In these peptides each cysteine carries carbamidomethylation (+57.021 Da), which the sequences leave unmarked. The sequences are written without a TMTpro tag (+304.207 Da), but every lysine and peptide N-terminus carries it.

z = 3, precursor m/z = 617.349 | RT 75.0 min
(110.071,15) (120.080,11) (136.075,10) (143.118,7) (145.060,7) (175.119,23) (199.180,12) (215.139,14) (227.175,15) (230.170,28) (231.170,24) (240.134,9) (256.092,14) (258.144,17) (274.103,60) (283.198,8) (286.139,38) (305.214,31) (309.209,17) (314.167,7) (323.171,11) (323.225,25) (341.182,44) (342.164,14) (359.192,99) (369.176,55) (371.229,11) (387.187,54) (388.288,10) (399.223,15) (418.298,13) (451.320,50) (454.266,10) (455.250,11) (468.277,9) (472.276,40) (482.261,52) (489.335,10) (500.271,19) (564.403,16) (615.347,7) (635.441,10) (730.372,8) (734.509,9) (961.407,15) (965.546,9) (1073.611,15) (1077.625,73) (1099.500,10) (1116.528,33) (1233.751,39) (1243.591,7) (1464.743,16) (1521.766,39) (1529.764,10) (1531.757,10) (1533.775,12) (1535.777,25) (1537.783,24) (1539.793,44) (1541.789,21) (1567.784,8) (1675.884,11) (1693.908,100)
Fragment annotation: 451.32 is y1, 564.40 is y2, 635.44 is y3, 734.51 is y4, 468.28 is b1, 615.35 is b2, 730.37 is b3, 1116.53 is b6, 1099.50 is b6-NH3, 120.08 is immonium F, 136.08 is immonium Y, 305.21 is cleaved tag
Proposed peptide: YFDRDDVALK [fairly high]
Calculated mass: 1849.0231 Da; Explained intensity: 14%; Cleavages seen: 7 of 9; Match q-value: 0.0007; Protein match: Ferritin heavy chain (Fth1, P09528); Residues: 41-50; Neutral mass: 1849.025 Da; Peptide ends: one end was not made by the enzyme; Stretches of unproven order: R4-D6

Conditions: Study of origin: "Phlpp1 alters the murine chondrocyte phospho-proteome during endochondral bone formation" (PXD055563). The sample analysed here came from Mus musculus. Recorded for this sample: material: chondrocytes; extract: total protein (unenriched); fraction: 04. Digestion enzyme: trypsin. Instrument used: Orbitrap Fusion Lumos.